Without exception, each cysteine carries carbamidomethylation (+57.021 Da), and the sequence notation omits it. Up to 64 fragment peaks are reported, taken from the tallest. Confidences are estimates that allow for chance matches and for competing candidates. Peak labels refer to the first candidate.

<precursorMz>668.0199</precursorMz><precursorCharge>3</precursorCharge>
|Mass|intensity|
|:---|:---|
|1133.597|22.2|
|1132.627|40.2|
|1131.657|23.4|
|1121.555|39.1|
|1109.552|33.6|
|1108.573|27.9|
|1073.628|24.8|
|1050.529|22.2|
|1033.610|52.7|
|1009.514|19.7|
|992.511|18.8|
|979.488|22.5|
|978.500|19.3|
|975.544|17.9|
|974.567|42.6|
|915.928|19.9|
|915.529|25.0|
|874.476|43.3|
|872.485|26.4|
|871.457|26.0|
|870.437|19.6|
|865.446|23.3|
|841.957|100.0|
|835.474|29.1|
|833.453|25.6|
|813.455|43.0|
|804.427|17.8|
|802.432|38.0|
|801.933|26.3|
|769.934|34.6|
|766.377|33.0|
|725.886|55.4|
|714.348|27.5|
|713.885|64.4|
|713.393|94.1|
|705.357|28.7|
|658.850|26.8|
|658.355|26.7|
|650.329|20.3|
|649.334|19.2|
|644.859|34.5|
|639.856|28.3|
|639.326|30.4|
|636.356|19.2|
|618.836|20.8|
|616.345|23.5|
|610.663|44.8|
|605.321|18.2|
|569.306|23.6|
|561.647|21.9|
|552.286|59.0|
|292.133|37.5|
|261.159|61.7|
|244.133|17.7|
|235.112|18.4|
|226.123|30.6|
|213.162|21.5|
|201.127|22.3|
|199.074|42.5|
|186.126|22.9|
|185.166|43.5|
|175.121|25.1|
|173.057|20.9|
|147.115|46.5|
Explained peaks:
  147.115 y1
  261.159 y2
  552.286 y4
  766.377 y6
  865.446 y7
  1132.627 y10
  644.859 y11²⁺
  713.393 y12²⁺
  769.934 y13²⁺
  813.455 y14²⁺
  841.957 y15²⁺
  561.647 y15³⁺
  610.663 y16³⁺
  173.057 b2
  870.437 b8
  569.306 b11²⁺
  618.836 b12²⁺
  725.886 b14²⁺
  871.457 b16²⁺
  244.133 y2-NH3
  636.356 y11-NH3²⁺
  833.453 y15-NH3²⁺
  292.133 a3
Possible identities: {"GDFGSIHRPGIVVDYQNK": "99%"}
PTMs: none; Monoisotopic mass: 2001.0068 Da; Precursor error: +15.5 ppm; Matched intensity: 44%; Backbone bonds with an ion: 12 of 17; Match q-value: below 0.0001; Organism: Homo sapiens; Order not fixed by the main ion series: G1-D2, P9-I11, V13-D14, Y15-Q16

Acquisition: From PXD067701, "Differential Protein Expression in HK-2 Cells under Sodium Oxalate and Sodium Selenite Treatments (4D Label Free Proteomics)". Organism(s): Homo sapiens. Recorded for this sample: strain: HK-2; material: cells. Digest: trypsin. Tandem mass spectra were obtained on Q Exactive by means of HCD fragmentation.